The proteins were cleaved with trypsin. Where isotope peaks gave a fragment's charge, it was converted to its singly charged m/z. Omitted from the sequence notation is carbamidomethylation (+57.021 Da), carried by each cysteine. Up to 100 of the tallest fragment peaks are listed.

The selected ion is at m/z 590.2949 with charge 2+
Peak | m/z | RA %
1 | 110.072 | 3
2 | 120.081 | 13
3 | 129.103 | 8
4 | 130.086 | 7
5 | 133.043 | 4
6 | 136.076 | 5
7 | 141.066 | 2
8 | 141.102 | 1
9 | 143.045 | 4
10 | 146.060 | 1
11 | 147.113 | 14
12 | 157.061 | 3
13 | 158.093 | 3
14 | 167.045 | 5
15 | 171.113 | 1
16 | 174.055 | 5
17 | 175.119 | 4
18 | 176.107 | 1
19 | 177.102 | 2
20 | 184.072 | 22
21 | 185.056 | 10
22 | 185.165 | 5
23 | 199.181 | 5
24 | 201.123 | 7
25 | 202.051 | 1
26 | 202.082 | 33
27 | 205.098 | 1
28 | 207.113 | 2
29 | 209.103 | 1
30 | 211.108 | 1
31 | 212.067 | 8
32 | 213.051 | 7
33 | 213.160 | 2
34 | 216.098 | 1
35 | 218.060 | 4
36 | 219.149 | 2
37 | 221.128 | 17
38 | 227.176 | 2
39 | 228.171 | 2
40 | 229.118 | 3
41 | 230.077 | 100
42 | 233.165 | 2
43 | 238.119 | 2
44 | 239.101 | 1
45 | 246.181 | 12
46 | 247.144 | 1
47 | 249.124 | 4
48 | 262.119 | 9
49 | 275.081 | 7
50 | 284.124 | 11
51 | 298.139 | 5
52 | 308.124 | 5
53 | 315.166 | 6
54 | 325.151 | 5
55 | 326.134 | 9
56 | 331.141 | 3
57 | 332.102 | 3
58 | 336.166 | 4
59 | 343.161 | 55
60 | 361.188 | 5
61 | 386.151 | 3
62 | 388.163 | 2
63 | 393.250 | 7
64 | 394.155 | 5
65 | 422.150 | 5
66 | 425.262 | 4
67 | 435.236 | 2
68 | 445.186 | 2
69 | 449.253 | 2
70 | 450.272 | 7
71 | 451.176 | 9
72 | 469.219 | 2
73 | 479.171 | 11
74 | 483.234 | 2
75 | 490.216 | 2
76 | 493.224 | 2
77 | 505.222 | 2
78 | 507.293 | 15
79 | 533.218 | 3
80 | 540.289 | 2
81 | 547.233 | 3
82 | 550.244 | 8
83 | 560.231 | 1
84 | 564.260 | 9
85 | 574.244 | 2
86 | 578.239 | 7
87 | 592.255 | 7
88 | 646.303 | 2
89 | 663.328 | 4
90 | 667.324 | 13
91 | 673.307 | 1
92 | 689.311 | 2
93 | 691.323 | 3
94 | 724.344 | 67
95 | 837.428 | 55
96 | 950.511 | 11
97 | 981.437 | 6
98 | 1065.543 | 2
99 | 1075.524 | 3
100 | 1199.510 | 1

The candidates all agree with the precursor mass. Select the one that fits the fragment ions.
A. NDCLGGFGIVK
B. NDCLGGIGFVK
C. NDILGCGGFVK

Candidate C: NDILGCGGFVK.

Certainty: 99%
Ions assigned: 147.11 = y1 | 246.18 = y2 | 393.25 = y3 | 450.27 = y4 | 507.29 = y5 | 667.32 = y6 | 724.34 = y7 | 837.43 = y8 | 950.51 = y9 | 1065.54 = y10 | 230.08 = b2 | 343.16 = b3 | 129.10 = y1-H2O | 130.09 = y1-NH3 | 228.17 = y2-H2O | 212.07 = b2-H2O | 213.05 = b2-NH3 | 325.15 = b3-H2O | 326.13 = b3-NH3 | 202.08 = a2 | 315.17 = a3 | 171.11 = int. LG | 177.10 = int. GF-CO | 199.18 = int. IL-CO | 201.12 = int. DI-CO | 205.10 = int. GF | 218.06 = int. GC | 219.15 = int. FV-CO | 227.18 = int. IL | 229.12 = int. DI | 247.14 = int. FV | 262.12 = int. GGF | 275.08 = int. GCG | 331.14 = int. LGC | 332.10 = int. GCGG | 361.19 = int. GGFV | 388.16 = int. LGCG | 422.15 = int. CGGF | 120.08 = imm F | 133.04 = imm C(cam)